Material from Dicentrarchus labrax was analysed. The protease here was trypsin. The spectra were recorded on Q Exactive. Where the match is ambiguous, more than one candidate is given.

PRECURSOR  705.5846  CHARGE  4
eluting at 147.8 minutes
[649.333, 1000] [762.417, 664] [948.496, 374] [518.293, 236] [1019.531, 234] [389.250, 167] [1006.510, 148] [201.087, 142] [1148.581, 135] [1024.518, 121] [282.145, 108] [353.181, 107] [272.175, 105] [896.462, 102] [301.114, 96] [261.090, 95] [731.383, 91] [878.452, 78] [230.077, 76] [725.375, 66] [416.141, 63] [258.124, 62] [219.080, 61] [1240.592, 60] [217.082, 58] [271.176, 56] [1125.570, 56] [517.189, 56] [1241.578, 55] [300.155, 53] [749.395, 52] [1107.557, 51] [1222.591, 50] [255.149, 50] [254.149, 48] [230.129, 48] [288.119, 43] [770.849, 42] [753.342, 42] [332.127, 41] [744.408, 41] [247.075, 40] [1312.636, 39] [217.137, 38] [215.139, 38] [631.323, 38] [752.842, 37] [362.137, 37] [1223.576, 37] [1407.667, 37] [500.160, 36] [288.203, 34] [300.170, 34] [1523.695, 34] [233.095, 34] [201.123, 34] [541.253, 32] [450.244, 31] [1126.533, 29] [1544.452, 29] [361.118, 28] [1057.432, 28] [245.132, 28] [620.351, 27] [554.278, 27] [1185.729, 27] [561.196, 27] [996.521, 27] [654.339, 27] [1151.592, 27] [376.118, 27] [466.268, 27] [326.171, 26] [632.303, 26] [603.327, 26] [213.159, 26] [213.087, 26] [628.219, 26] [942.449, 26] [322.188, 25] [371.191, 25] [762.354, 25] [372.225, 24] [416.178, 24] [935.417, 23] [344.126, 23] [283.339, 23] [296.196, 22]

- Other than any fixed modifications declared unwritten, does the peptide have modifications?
  None.

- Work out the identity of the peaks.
  y2+	288.203
y3+	389.250
y4+	518.293
y5+	649.333
y6+	762.417
y7+	948.496
y8+	1019.531
y9+	1148.581
b2+	201.087
b3+	300.155
b4+	371.191
b7+	749.395
b8+	896.462
b9+	1024.518
b10+	1125.570
b11+	1240.592
b14++	770.849
y2-NH3+	271.176
y3-NH3+	372.225
y5-H2O+	631.323
y5-NH3+	632.303
y6-H2O+	744.408
b3-H2O+	282.145
b4-H2O+	353.181
b5-H2O+	466.268
b6-H2O+	603.327
b7-H2O+	731.383
b8-H2O+	878.452
b9-H2O+	1006.510
b10-H2O+	1107.557
b10-H2O++	554.278
b11-H2O+	1222.591
b11-NH3+	1223.576
b13-H2O+	1407.667
a9+	996.521
internal TL	215.139
internal TD	217.082
internal IM-CO	217.137
internal DM-CO	219.080
internal ND	230.077
internal AW-CO	230.129
internal ME-CO	233.095
internal IM	245.132
internal DM	247.075
internal AW	258.124
internal ME	261.090
internal WI-CO	272.175
internal TDA	288.119
internal WI	300.170
internal DAN	301.114
internal ALH	322.188
internal MEA	332.127
internal MET-H2O	344.126
internal NDM	361.118
internal MET	362.137
internal DME	376.118
internal DAND	416.141
internal QTDA	416.178
internal ALHQ	450.244
internal HQFQ	541.253

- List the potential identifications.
  EAVALHQFQTDANDMEAWIMETLR
Reliability: 99%

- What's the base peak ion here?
  Assignment for m/z 649.333: y5+, i.e. the last 5 residues (METLR), charge 1+.

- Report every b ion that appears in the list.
  b2, b3, b4, b7, b8, b9, b10, b11 and b14.

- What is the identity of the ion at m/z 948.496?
  m/z 948.496 is labelled y7+, which refers to the last 7 residues (WIMETLR), charge 1+.